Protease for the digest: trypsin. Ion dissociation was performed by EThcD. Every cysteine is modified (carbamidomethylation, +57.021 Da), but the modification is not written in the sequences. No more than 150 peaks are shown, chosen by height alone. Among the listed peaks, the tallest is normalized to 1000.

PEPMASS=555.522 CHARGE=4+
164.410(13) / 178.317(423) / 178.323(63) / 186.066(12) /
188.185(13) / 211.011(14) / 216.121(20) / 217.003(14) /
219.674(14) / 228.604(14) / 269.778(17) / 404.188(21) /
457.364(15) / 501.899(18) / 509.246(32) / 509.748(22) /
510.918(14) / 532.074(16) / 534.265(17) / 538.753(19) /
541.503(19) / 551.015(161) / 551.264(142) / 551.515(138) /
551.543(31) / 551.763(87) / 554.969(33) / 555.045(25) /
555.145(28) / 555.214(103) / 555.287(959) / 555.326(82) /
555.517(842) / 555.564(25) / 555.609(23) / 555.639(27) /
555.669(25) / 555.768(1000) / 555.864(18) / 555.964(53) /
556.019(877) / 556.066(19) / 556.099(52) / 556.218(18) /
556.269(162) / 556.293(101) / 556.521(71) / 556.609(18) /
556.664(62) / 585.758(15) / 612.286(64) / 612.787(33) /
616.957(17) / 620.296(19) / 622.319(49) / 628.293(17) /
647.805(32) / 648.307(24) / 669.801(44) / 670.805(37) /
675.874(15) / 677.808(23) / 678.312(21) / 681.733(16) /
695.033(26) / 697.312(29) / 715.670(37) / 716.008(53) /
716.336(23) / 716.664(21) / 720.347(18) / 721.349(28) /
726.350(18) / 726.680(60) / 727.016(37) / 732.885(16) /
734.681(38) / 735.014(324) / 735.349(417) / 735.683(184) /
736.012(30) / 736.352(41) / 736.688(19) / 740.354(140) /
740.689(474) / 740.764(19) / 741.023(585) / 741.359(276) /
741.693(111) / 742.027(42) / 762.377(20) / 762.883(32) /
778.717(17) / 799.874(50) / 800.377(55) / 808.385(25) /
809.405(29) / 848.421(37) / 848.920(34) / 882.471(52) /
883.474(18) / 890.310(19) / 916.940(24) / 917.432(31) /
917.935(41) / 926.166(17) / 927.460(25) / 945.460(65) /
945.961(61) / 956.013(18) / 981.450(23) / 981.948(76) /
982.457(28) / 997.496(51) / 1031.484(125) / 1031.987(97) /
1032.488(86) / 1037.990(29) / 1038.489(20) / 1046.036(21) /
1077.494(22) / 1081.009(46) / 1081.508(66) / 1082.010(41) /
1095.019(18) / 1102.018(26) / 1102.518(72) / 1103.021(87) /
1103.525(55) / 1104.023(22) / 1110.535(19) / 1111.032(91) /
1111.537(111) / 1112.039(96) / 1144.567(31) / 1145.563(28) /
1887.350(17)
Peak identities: z2 at 216.121, y4 at 404.188, z10²⁺ at 538.753, parent-H2O⁴⁺ at 551.015, parent-NH3⁴⁺ at 551.264, parent-NH3⁴⁺+i at 551.515, parent-NH3⁴⁺+2i at 551.763, parent⁴⁺ at 555.517, z11²⁺ at 612.286, z11²⁺+i at 612.787, y16³⁺ at 616.957, y11²⁺ at 620.296, c5 at 622.319, z12²⁺ at 669.801, y12²⁺ at 677.808, y12²⁺+i at 678.312, z7 at 697.312, parent³⁺ at 740.354, c12²⁺ at 762.377, c12²⁺+i at 762.883, z14²⁺ at 799.874, z14²⁺+i at 800.377, c14²⁺ at 848.421, c14²⁺+i at 848.920, c7 at 882.471, c7+i at 883.474, c16²⁺ at 945.460, c16²⁺+i at 945.961, z17²⁺ at 981.450, c8 at 997.496, c18²⁺ at 1031.484, c18²⁺+i at 1031.987, c18²⁺+2i at 1032.488, z18²⁺ at 1037.990, z18²⁺+i at 1038.489, c9 at 1144.567, c9+i at 1145.563
Suggested sequence: QLEFSLFDFELHATHGDGR
Confidence: fairly high
Elemental formula: C100H143N27O31
Calculated mass: 2218.0443 Da
Matched intensity: 24%
Backbone bonds with an ion: 13 of 18
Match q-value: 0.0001
Measured neutral mass: 2218.059 Da